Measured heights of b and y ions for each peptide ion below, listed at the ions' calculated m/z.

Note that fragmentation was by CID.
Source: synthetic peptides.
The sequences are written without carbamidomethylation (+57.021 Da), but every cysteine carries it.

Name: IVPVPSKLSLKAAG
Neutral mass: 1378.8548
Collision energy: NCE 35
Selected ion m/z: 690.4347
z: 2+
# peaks
213.1598=1 (b2)
218.1135=1 (y3)
310.2125=1 (b3)
330.2080=1 (y7++)
346.2085=1 (y4)
361.2340=1 (b7++)
394.2554=1 (y8++)
409.2809=1 (b4)
459.2926=1 (y5)
461.2920=1 (b9++)
486.2979=22 (y10++)
506.3337=1 (b5)
581.8815=1 (b11++)
584.3585=100 (y12++)
593.3657=1 (b6)
617.4001=2 (b12++)
633.8926=3 (y13++)
652.9186=5 (b13++)
659.4086=2 (y7)
721.4607=1 (b7)
787.5036=1 (y8)
834.5447=1 (b8)
874.5356=1 (y9)
921.5768=1 (b9)
971.5884=17 (y10)
1034.6609=1 (b10)
1070.6569=1 (y11)
1162.7559=1 (b11)
1167.7096=9 (y12)
//

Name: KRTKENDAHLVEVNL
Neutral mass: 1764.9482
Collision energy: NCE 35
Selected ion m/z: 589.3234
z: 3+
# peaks
246.1448=7 (y2)
257.6766=1 (b4++)
285.2033=1 (b2)
322.1979=1 (b5++)
345.2133=2 (y3)
379.2194=1 (b6++)
386.2510=1 (b3)
412.2372=1 (y7++)
436.7329=3 (b7++)
472.2514=1 (b8++)
514.3460=1 (b4)
540.7809=6 (b9++)
562.2908=1 (y10++)
573.3243=1 (y5)
597.3229=6 (b10++)
626.8120=1 (y11++)
643.3886=1 (b5)
646.8571=14 (b11++)
686.4083=1 (y6)
711.3784=27 (b12++)
741.3834=1 (y13++)
757.4315=1 (b6)
760.9126=48 (b13++)
817.9341=100 (b14++)
819.4339=56 (y14++)
823.4672=1 (y7)
872.4584=1 (b7)
894.5043=1 (y8)
943.4955=1 (b8)
1009.5313=1 (y9)
1080.5544=1 (b9)
1123.5742=1 (y10)
1193.6385=1 (b10)
1252.6168=1 (y11)
1292.7069=1 (b11)
//

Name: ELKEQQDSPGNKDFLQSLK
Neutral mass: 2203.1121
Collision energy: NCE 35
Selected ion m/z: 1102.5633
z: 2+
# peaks
347.2289=5 (y3)
371.2289=1 (b3)
475.2875=7 (y4)
500.2715=7 (b4)
528.2538=1 (b9++)
546.8060=1 (y9++)
575.3168=2 (y10++)
588.3715=9 (y5)
613.7860=1 (b11++)
623.8431=2 (y11++)
628.3301=4 (b5)
667.3591=4 (y12++)
735.3470=45 (b13++)
735.4399=45 (y6)
756.3887=6 (b6)
850.4669=21 (y7)
852.9312=5 (y15++)
865.4232=2 (b15++)
871.4156=53 (b7)
917.4525=15 (y16++)
929.4525=7 (b16++)
958.4476=14 (b8)
972.9685=10 (b17++)
978.5618=12 (y8)
981.5000=20 (y17++)
1029.5105=41 (b18++)
1038.0420=37 (y18++)
1055.5004=8 (b9)
1092.6047=4 (y9)
1112.5219=1 (b10)
1149.6262=18 (y10)
1226.5648=6 (b11)
1246.6790=52 (y11)
1333.7111=100 (y12)
1354.6598=11 (b12)
1448.7380=10 (y13)
1469.6866=24 (b13)
1576.7965=7 (y14)
1616.7551=5 (b14)
1704.8551=4 (y15)
1729.8391=7 (b15)
1833.8977=2 (y16)
1857.8977=6 (b16)
1944.9298=1 (b17)
1961.9927=1 (y17)
//

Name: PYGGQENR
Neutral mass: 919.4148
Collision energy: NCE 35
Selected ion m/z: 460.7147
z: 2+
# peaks
175.1190=9 (y1)
261.1234=27 (b2)
289.1619=15 (y2)
302.1459=1 (y5++)
318.1448=10 (b3)
375.1663=13 (b4)
412.1883=16 (y7++)
418.2045=13 (y3)
546.2631=6 (y4)
603.2845=15 (y5)
632.2675=7 (b6)
660.3060=100 (y6)
823.3693=11 (y7)
//

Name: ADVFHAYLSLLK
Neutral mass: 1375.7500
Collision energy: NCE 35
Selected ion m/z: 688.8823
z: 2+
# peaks
260.1969=6 (y2)
286.1397=10 (b3)
321.1557=1 (b6++)
373.2809=4 (y3)
404.2524=1 (y7++)
433.2082=3 (b4)
459.2294=1 (b8++)
460.3130=16 (y4)
472.7818=60 (y8++)
502.7455=1 (b9++)
546.3160=48 (y9++)
559.2875=1 (b10++)
570.2671=25 (b5)
573.3970=12 (y5)
595.8502=100 (y10++)
641.3042=25 (b6)
653.3637=11 (y11++)
736.4603=42 (y6)
804.3675=11 (b7)
807.4974=89 (y7)
917.4516=18 (b8)
944.5564=69 (y8)
1004.4836=9 (b9)
1091.6248=20 (y9)
1117.5676=9 (b10)
1190.6932=2 (y10)
1230.6517=17 (b11)
1305.7201=1 (y11)
//

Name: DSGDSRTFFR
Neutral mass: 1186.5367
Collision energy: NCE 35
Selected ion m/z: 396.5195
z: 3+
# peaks
175.1190=9 (y1)
203.0663=12 (b2)
235.1315=1 (y3++)
260.0877=1 (b3)
285.6554=1 (y4++)
309.6275=1 (b6++)
322.1874=5 (y2)
360.1514=2 (b7++)
363.7059=3 (y5++)
375.1147=13 (b4)
407.2219=28 (y6++)
433.6856=1 (b8++)
462.1467=1 (b5)
464.7354=10 (y7++)
469.2558=2 (y3)
493.2462=100 (y8++)
507.2198=1 (b9++)
536.7621=3 (y9++)
570.3035=2 (y4)
618.2478=1 (b6)
726.4045=1 (y5)
//

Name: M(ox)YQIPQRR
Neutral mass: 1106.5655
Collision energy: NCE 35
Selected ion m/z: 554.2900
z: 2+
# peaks
175.1190=36 (y1)
278.6693=9 (y4++)
311.1060=21 (b2)
331.2201=5 (y2)
335.2114=18 (y5++)
399.2407=23 (y6++)
439.1646=100 (b3)
459.2786=3 (y3)
467.2342=14 (b7++)
480.7723=24 (y7++)
556.3314=8 (y4)
649.3014=5 (b5)
669.4155=12 (y5)
777.3600=4 (b6)
797.4741=6 (y6)
933.4611=50 (b7)
960.5374=15 (y7)
//

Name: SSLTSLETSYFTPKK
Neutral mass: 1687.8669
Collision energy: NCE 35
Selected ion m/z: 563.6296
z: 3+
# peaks
175.0713=5 (b2)
237.1577=1 (y4++)
275.2078=1 (y2)
288.1554=2 (b3)
310.6920=1 (y5++)
372.2605=2 (y3)
389.2031=4 (b4)
392.2236=1 (y6++)
435.7396=3 (y7++)
473.3082=2 (y4)
476.2351=1 (b5)
486.2635=5 (y8++)
550.7848=3 (y9++)
589.3192=1 (b6)
607.3268=8 (y10++)
620.3766=3 (y5)
650.8428=29 (y11++)
701.3666=83 (y12++)
718.3618=1 (b7)
757.9087=100 (y13++)
783.4399=2 (y6)
801.4247=8 (y14++)
819.4094=1 (b8)
870.4720=2 (y7)
906.4415=1 (b9)
971.5197=1 (y8)
1069.5048=1 (b10)
1100.5623=1 (y9)
1300.6783=1 (y11)
1317.6208=1 (b12)
1401.7261=1 (y12)
//